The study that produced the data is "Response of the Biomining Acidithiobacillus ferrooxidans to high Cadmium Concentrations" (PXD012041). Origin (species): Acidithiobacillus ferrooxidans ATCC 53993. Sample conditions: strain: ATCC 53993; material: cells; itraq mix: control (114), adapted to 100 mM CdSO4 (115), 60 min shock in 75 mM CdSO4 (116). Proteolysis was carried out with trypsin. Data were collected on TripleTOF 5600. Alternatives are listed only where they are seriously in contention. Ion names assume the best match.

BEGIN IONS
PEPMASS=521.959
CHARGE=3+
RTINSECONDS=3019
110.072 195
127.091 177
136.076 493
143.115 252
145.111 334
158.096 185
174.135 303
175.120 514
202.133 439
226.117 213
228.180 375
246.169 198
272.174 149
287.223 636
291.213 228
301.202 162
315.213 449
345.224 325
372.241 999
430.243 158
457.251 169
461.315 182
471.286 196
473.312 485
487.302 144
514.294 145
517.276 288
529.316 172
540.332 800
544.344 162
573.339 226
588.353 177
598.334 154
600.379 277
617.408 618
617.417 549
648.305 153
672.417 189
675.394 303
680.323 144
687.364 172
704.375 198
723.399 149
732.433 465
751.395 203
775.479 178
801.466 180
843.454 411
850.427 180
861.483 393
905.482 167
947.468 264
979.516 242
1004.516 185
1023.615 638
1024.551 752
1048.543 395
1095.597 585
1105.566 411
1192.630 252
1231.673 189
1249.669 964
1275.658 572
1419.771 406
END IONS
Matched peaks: 175.120: y1, 345.224: y3, 617.417: y4, 861.483: y6, 1024.551: y7, 1095.597: y8, 1192.630: y9, 1249.669: y10, 202.133: b1, 315.213: b2, 372.241: b3, 540.332: b5, 947.468: b8, 1231.673: y10-H2O, 174.135: a1, 287.223: a2, 226.117: int. GPA, 487.302: int. DK(itraq4)V, 517.276: int. EDK(itraq4), 136.076: imm. Y, 145.111: intact tag
Putative peptide: (itraq4)-GIGPAYEDK(itraq4)VAR (near certain)
Monoisotopic mass: 1562.8660 Da; Explained intensity: 47%; Bonds covered: 9 of 11; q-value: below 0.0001; Organism: Acidithiobacillus ferrooxidans; Neutral mass: 1562.855 Da